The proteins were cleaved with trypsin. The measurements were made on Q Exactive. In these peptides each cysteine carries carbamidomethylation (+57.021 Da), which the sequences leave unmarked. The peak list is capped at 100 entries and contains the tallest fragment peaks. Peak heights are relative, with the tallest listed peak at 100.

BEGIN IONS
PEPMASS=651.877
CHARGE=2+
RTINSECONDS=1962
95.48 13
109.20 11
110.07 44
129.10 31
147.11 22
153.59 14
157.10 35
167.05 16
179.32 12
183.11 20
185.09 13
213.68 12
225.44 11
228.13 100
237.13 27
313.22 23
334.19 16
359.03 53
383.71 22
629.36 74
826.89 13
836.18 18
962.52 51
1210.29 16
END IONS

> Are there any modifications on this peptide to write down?
Modifications to report: none.

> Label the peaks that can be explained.
* 228.13 = b3
* 629.36 = y6
* 962.52 = y9
* 110.07 = Imm-H
* 157.10 = b2
* 129.10 = a2
* 237.13 = int(VH)
* 313.22 = y3-H2O
* 383.71 = y7++
* 147.11 = y1
* 334.19 = int(PVH)
* 185.09 = int(PS)

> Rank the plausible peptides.
1. VGALPVHPSNALK, 0.99